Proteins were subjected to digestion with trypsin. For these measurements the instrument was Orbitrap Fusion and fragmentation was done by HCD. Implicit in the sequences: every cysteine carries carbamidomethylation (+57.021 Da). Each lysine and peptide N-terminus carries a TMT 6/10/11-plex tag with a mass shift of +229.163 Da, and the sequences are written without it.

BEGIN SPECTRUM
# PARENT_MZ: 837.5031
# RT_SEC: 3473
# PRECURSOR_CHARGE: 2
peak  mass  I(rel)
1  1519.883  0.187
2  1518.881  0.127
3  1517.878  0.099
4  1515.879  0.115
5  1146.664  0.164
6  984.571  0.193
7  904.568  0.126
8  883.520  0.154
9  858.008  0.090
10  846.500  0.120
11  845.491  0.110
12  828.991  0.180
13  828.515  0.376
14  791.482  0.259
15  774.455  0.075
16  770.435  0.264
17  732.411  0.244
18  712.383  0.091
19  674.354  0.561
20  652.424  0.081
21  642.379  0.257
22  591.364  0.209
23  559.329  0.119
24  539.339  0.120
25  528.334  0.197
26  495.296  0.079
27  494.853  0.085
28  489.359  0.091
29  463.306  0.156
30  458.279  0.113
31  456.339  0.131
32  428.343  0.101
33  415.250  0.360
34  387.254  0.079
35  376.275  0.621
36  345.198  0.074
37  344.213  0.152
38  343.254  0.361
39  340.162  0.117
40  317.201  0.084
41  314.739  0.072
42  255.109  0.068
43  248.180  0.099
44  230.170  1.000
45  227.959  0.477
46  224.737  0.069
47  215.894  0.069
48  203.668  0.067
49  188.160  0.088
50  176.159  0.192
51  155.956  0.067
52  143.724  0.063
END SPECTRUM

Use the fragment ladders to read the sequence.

Precursor m/z 837.5031 at 2+ works out to 1672.992 Da neutral mass.

Beginning at water plus a proton (19.018), read the y ions from the C-terminus:
y1 376.275: +357.257 = K(+229.16)
y2 463.306: +87.031 = S
y3 591.364: +128.058 = Q
y5 791.482: +200.118 = a gap, perhaps L/I + S, or T + V
y6 904.568: +113.086 = L/I
y8 1146.664: +242.096 = a gap, perhaps N + Q
Subtract the last y ion from the whole peptide (MH+): 527.33 = a gap (residues unknown)

b ladder, starting at 1.007 for a proton, read from the N-terminus:
b1 344.213: +343.206 = N with the terminal +229.16
b2 415.250: +71.037 = A
b3 528.334: +113.084 = L/I
b4 642.379: +114.045 = N
b5 770.435: +128.056 = Q
b6 883.520: +113.085 = L/I
b7 984.571: +101.051 = T

Between the cleavages of b 984.571 and y 591.364, by the precursor mass: 99.07 = V

The peptide comes out as NALNQLTVQSK, calculated mass 1672.988 Da. Caveat: nothing in these steps tells L from I.

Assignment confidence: almost certain
Annotation: 230.170 = cleaved tag | 344.213 = b_1 | 376.275 = y_1 | 387.254 = a_2 | 415.250 = b_2 | 463.306 = y_2 | 528.334 = b_3 | 591.364 = y_3 | 642.379 = b_4 | 770.435 = b_5 | 774.455 = y_5-NH3 | 791.482 = y_5 | 828.991 = precursor-NH3^2 | 883.520 = b_6 | 904.568 = y_6 | 984.571 = b_7 | 1146.664 = y_8